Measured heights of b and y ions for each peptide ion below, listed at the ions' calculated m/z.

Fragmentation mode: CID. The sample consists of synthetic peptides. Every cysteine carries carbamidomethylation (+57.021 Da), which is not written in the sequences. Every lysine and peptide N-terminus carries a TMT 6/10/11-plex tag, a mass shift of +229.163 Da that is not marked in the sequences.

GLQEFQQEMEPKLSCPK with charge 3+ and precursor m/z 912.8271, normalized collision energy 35
287.192 = 2 = b1
376.276 = 6 = y1
400.276 = 5 = b2
417.241 = 1 = y5²⁺
473.328 = 25 = y2
528.334 = 9 = b3
595.870 = 5 = y6²⁺
633.359 = 6 = y3
644.397 = 100 = y7²⁺
657.377 = 22 = b4
708.918 = 10 = y8²⁺
720.391 = 20 = y4
774.438 = 22 = y9²⁺
804.445 = 15 = b5
833.475 = 13 = y5
838.959 = 7 = y10²⁺
902.989 = 5 = y11²⁺
932.504 = 13 = b6
952.503 = 24 = b12²⁺
967.018 = 5 = y12²⁺
1009.045 = 19 = b13²⁺
1040.552 = 17 = y13²⁺
1052.561 = 9 = b14²⁺
1060.562 = 10 = b7
1105.073 = 5 = y14²⁺
1132.576 = 20 = b15²⁺
1169.103 = 6 = y15²⁺
1181.103 = 1 = b16²⁺
1189.605 = 18 = b8
1190.733 = 14 = y6
1225.645 = 3 = y16²⁺
1287.786 = 23 = y7
1320.646 = 10 = b9
1416.828 = 2 = y8
1449.688 = 34 = b10
1547.869 = 2 = y9
1676.912 = 1 = y10

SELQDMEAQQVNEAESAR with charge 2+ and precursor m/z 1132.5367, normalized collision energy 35
333.188 = 3 = y3
446.245 = 10 = b2
462.231 = 2 = y4
533.268 = 9 = y5
559.329 = 8 = b3
662.310 = 6 = y6
687.387 = 12 = b4
776.353 = 24 = y7
802.414 = 98 = b5
853.376 = 1 = y15²⁺
875.422 = 19 = y8
933.455 = 15 = b6
974.439 = 2 = y17²⁺
1003.480 = 22 = y9
1062.497 = 47 = b7
1133.535 = 1 = b8
1202.576 = 46 = y11
1261.593 = 23 = b9
1331.619 = 19 = y12
1389.652 = 16 = b10
1462.659 = 100 = y13
1488.720 = 19 = b11
1577.686 = 15 = y14
1602.763 = 5 = b12
1705.745 = 5 = y15
1731.806 = 10 = b13
1802.843 = 3 = b14
1818.829 = 10 = y16
1931.885 = 9 = b15
1947.871 = 3 = y17

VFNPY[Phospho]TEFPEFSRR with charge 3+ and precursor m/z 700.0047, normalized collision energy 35
209.630 = 2 = y3²⁺
283.164 = 28 = y4²⁺
329.239 = 8 = b1
331.220 = 3 = y2
347.685 = 4 = y5²⁺
396.212 = 100 = y6²⁺
418.252 = 6 = y3
469.746 = 84 = y7²⁺
476.307 = 14 = b2
534.267 = 28 = y8²⁺
565.320 = 8 = y4
584.791 = 49 = y9²⁺
590.350 = 79 = b3
687.403 = 1 = b4
694.363 = 5 = y5
706.306 = 6 = y10²⁺
754.832 = 36 = y11²⁺
791.416 = 17 = y6
811.854 = 9 = y12²⁺
885.388 = 16 = y13²⁺
930.432 = 19 = b5
938.484 = 3 = y7
962.448 = 28 = b13²⁺
1031.480 = 8 = b6
1067.527 = 1 = y8
1160.523 = 39 = b7
1168.575 = 2 = y9
1307.591 = 41 = b8
1508.657 = 1 = y11
1533.686 = 6 = b10
1680.755 = 1 = b11

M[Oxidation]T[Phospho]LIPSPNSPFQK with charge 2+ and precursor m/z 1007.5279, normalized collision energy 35
376.276 = 5 = y1
377.206 = 2 = b1
558.220 = 3 = b2
671.304 = 2 = b3
672.380 = 2 = y10²⁺
748.456 = 7 = y4
784.388 = 45 = b4
835.488 = 5 = y5
881.440 = 2 = b5
949.530 = 14 = y6
968.473 = 8 = b6
1046.583 = 12 = y7
1133.615 = 2 = y8
1230.668 = 100 = y9
1343.752 = 9 = y10
1456.836 = 9 = y11
1638.780 = 2 = b12

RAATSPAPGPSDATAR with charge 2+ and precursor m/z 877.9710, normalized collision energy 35
347.204 = 1 = y3
386.271 = 6 = b1
418.241 = 65 = y4
436.217 = 2 = y9²⁺
457.308 = 2 = b2
528.346 = 2 = b3
533.268 = 3 = y5
568.325 = 1 = b10²⁺
611.841 = 3 = b11²⁺
629.393 = 4 = b4
669.354 = 18 = b12²⁺
704.873 = 4 = b13²⁺
716.425 = 4 = b5
717.353 = 6 = y7
755.397 = 7 = b14²⁺
790.915 = 17 = b15²⁺
813.478 = 5 = b6
871.427 = 8 = y9
884.515 = 11 = b7
942.464 = 2 = y10
981.568 = 1 = b8
1038.589 = 6 = b9
1039.517 = 16 = y11
1126.549 = 5 = y12
1222.674 = 2 = b11
1227.596 = 5 = y13
1298.634 = 5 = y14
1337.701 = 100 = b12
1369.671 = 17 = y15
1408.738 = 1 = b13
1509.786 = 3 = b14
1580.823 = 12 = b15

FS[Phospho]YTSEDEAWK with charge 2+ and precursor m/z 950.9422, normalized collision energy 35
376.276 = 44 = y1
377.239 = 34 = b1
439.234 = 1 = y5²⁺
544.237 = 9 = b2
547.272 = 2 = y7²⁺
562.355 = 28 = y2
633.392 = 30 = y3
679.327 = 6 = y9²⁺
707.300 = 8 = b3
762.435 = 100 = y4
808.348 = 5 = b4
877.462 = 32 = y5
895.380 = 32 = b5
1006.504 = 18 = y6
1024.423 = 8 = b6
1093.536 = 30 = y7
1139.450 = 33 = b7
1194.584 = 36 = y8
1268.492 = 9 = b8
1339.529 = 17 = b9
1357.647 = 49 = y9
1524.646 = 7 = y10
1525.609 = 15 = b10

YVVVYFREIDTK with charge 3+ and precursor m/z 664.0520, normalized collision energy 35
376.276 = 15 = y1
393.234 = 6 = b1
417.742 = 2 = y5²⁺
477.323 = 56 = y2
492.302 = 5 = b2
495.793 = 1 = y6²⁺
569.327 = 2 = y7²⁺
578.839 = 16 = b7²⁺
591.370 = 10 = b3
592.350 = 13 = y3
643.361 = 29 = b8²⁺
650.859 = 5 = y8²⁺
690.439 = 12 = b4
699.903 = 4 = b9²⁺
700.393 = 7 = y9²⁺
705.434 = 6 = y4
749.927 = 6 = y10²⁺
757.416 = 100 = b10²⁺
799.461 = 15 = y11²⁺
807.940 = 2 = b11²⁺
834.477 = 8 = y5
853.502 = 7 = b5
1000.570 = 3 = b6

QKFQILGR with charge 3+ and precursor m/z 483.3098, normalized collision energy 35
175.119 = 13 = y1
232.140 = 3 = y2
345.224 = 8 = y3
358.229 = 32 = b1
431.781 = 32 = b3²⁺
458.309 = 13 = y4
495.810 = 100 = b4²⁺
545.850 = 34 = y7²⁺
552.352 = 68 = b5²⁺
586.367 = 11 = y5
608.895 = 63 = b6²⁺
637.405 = 82 = b7²⁺
733.436 = 11 = y6

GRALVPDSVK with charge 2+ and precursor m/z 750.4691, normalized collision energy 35
376.276 = 24 = y1
443.293 = 5 = b2
469.785 = 5 = b7²⁺
475.344 = 3 = y2
513.301 = 1 = b8²⁺
514.330 = 3 = b3
562.376 = 100 = y3
607.377 = 1 = y9²⁺
627.414 = 6 = b4
677.403 = 2 = y4
726.482 = 22 = b5
774.456 = 31 = y5
823.535 = 1 = b6
873.524 = 5 = y6
938.562 = 97 = b7
986.608 = 4 = y7
1025.594 = 3 = b8
1057.646 = 9 = y8
1124.662 = 9 = b9

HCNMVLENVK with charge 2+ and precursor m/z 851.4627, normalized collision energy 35
367.229 = 37 = b1
376.276 = 71 = y1
416.260 = 2 = y5²⁺
436.209 = 10 = b5²⁺
475.344 = 31 = y2
492.751 = 2 = b6²⁺
527.260 = 20 = b2
531.315 = 1 = y7²⁺
557.273 = 4 = b7²⁺
588.336 = 4 = y8²⁺
589.387 = 85 = y3
614.294 = 6 = b8²⁺
641.303 = 34 = b3
663.828 = 6 = b9²⁺
668.352 = 4 = y9²⁺
718.430 = 62 = y4
772.343 = 100 = b4
831.514 = 98 = y5
871.412 = 70 = b5
930.582 = 48 = y6
984.496 = 53 = b6
1061.623 = 30 = y7
1113.538 = 67 = b7
1175.666 = 41 = y8
1227.581 = 38 = b8
1326.650 = 48 = b9
1335.696 = 70 = y9

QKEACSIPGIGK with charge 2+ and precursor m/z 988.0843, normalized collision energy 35
358.229 = 1 = b1
376.276 = 5 = y1
433.297 = 18 = y2
546.381 = 5 = y3
581.818 = 4 = b6²⁺
603.403 = 4 = y4
638.360 = 7 = b7²⁺
700.456 = 100 = y5
715.487 = 10 = b2
771.939 = 2 = b10²⁺
800.450 = 1 = b11²⁺
809.474 = 8 = y11²⁺
813.540 = 4 = y6
844.529 = 12 = b3
900.572 = 6 = y7
915.566 = 6 = b4
1060.602 = 4 = y8
1075.597 = 6 = b5
1131.639 = 7 = y9
1162.629 = 18 = b6
1260.682 = 3 = y10
1275.713 = 44 = b7
1429.787 = 3 = b9
1542.871 = 7 = b10
1599.893 = 2 = b11
1617.940 = 2 = y11

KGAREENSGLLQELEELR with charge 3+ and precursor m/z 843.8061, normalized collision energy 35
288.203 = 30 = y2
417.246 = 10 = y3
565.340 = 10 = b6²⁺
587.428 = 20 = b1
622.362 = 10 = b7²⁺
643.851 = 10 = y11²⁺
659.372 = 30 = y5
694.388 = 20 = b9²⁺
700.873 = 30 = y12²⁺
750.930 = 30 = b10²⁺
765.394 = 10 = y13²⁺
788.415 = 20 = y6
807.472 = 50 = b11²⁺
829.915 = 20 = y14²⁺
871.588 = 40 = b4
916.473 = 20 = y7
936.023 = 70 = b13²⁺
992.565 = 20 = b14²⁺
1029.557 = 20 = y8
1057.086 = 70 = b15²⁺
1121.608 = 100 = b16²⁺
1142.642 = 10 = y9
1178.150 = 50 = b17²⁺
1199.663 = 10 = y10
1400.738 = 20 = y12
1529.781 = 10 = y13